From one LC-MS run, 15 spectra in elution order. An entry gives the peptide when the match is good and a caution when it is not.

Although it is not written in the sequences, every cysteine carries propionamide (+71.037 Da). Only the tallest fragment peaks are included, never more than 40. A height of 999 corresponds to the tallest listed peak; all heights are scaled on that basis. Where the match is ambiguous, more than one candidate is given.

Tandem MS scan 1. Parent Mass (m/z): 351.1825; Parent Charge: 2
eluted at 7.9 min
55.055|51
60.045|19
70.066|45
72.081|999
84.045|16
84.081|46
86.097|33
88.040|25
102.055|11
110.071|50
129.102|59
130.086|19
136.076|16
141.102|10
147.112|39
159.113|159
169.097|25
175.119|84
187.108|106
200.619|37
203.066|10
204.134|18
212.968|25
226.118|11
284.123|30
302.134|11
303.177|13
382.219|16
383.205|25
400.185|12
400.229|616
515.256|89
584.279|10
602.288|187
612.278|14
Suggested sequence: no reliable match

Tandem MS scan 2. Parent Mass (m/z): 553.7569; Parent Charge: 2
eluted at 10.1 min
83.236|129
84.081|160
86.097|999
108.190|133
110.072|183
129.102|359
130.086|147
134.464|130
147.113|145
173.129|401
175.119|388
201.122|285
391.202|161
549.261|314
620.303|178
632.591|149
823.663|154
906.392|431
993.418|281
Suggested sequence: unknown

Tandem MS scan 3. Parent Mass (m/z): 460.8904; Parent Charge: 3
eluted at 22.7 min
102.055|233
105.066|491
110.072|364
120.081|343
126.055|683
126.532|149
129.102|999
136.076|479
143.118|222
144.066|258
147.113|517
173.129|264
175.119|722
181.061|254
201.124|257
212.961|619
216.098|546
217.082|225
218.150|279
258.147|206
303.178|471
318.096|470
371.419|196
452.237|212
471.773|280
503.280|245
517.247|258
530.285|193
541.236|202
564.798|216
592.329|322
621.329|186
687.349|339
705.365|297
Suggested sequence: no peptide assigned

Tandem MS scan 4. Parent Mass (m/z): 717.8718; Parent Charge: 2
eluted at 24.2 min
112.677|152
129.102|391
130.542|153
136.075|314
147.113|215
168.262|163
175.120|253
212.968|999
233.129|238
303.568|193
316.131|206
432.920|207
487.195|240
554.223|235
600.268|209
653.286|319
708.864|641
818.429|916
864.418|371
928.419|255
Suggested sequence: no peptide assigned

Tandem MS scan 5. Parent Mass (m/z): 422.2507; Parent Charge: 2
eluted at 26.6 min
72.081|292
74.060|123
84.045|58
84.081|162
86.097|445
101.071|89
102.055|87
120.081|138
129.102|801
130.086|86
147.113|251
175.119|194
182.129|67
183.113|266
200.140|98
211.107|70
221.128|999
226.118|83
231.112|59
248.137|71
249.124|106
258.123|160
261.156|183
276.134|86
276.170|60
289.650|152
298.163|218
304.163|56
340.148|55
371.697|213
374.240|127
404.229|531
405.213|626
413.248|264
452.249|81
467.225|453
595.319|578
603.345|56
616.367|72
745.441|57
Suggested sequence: QVEILNK
Est. probability: 80%
Other candidates: none
Matched peaks: [(72.081, "immonium V"), (84.045, "immonium E-H2O"), (84.081, "immonium K-NH3"), (86.097, "immonium L/I"), (101.071, "a1"), (102.055, "immonium E"), (129.102, "y1-H2O"), (130.086, "y1-NH3"), (147.113, "y1"), (200.140, "a2"), (211.107, "b2-NH3"), (261.156, "y2"), (340.148, "b3-NH3"), (374.240, "y3"), (413.248, "p-H2O^2"), (452.249, "b4-H2O"), (616.367, "y5")]

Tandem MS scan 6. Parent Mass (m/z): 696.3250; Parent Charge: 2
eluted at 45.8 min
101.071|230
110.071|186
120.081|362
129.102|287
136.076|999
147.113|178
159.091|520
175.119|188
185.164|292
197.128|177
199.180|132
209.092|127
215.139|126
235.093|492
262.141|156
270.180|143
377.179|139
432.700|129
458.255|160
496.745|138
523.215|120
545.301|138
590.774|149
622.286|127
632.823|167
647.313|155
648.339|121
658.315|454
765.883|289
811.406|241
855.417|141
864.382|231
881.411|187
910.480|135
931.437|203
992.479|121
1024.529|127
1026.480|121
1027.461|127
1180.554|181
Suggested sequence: unassigned

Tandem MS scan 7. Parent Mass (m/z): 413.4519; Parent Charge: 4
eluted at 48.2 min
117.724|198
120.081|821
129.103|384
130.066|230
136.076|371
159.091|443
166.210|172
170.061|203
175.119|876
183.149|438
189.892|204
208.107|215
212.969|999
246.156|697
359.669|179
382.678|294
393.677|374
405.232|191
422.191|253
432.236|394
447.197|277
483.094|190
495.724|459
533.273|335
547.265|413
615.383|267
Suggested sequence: no peptide assigned

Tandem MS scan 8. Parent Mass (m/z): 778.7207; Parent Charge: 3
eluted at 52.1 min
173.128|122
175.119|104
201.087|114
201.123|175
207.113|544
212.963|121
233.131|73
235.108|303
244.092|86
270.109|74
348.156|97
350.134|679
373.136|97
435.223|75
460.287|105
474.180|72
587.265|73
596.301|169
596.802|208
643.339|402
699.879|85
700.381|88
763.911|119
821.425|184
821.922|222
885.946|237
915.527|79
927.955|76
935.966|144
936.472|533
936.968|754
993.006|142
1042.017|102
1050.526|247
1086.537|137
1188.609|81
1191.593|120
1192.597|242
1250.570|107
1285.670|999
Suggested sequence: no confident match

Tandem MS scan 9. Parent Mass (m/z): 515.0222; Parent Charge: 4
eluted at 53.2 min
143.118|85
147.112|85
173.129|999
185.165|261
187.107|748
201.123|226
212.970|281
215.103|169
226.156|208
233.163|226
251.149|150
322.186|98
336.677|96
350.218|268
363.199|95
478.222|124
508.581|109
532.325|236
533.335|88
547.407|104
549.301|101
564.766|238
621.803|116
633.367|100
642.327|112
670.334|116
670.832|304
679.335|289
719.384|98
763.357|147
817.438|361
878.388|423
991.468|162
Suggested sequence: no confident match
A peptide near this m/z would explain some peaks: TVVLHIDGLDDTSR, 3+, precursor 514.27. Ions: b2 201.123, y3 363.199, y4 478.222, y7 763.357, y8 878.388, y9 991.468

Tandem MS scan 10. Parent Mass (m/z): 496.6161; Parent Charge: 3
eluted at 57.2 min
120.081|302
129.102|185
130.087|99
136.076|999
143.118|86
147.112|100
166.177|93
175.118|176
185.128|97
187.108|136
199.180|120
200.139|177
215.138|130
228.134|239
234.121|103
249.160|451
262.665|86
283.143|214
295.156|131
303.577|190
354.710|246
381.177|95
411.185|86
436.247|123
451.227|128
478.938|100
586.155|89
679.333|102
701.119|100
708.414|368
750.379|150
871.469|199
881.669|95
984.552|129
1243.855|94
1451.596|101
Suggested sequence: YLNLLYPSHVLR
Est. probability: 85%
Other candidates: none
Matched peaks: [(136.076, "immonium Y"), (175.118, "y1"), (200.139, "int(LN-CO)"), (228.134, "int(LN)"), (249.160, "a2"), (262.665, "y4^2"), (354.710, "y6^2"), (436.247, "y7^2"), (708.414, "y6"), (871.469, "y7"), (984.552, "y8")]

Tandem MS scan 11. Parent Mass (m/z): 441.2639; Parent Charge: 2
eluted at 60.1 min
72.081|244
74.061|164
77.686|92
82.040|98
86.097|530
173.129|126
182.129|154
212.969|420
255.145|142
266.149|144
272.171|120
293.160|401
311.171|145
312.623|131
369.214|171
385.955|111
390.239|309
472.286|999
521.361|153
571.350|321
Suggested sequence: unknown

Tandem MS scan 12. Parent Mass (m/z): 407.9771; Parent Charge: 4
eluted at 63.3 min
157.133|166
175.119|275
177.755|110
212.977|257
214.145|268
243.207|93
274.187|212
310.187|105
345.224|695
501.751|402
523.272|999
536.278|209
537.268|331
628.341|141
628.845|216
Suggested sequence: no confident match

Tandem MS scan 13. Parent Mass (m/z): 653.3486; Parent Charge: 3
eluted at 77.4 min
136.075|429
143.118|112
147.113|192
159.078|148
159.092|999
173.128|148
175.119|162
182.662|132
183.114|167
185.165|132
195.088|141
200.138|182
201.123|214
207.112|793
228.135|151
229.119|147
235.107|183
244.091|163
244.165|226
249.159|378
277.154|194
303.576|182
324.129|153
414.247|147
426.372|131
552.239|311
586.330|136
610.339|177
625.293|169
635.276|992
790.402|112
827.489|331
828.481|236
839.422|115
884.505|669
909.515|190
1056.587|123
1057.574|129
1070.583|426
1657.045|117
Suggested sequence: LYLGYEYFSVIQHLGR
Est. probability: 65%
Other candidates: none
Matched peaks: [(136.075, "immonium Y"), (175.119, "y1"), (249.159, "a2"), (277.154, "b2"), (610.339, "y5"), (909.515, "y8"), (1056.587, "y9")]

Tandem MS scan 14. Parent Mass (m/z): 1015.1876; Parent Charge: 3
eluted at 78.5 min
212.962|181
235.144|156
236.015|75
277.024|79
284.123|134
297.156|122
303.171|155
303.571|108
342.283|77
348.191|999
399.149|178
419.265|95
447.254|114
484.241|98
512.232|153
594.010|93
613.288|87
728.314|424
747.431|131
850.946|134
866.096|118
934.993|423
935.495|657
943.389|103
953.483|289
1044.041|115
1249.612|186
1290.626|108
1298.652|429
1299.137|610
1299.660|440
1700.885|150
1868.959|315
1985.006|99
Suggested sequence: no peptide assigned

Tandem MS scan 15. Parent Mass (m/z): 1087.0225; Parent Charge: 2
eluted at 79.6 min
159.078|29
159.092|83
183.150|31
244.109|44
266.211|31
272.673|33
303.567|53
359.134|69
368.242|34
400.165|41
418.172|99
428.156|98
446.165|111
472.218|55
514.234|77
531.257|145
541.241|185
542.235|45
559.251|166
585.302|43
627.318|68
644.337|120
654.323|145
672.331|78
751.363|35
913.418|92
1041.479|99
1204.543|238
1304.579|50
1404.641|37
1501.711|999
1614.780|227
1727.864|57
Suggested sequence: not identified

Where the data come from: Organism of origin: Bos taurus. Recorded for this sample: strain: German Holstein; material: kidney cortex and medulla; medium: total mixed ration, 15% crude protein. Digestion of the proteins employed trypsin. Mass spectrometer: Q Exactive HF.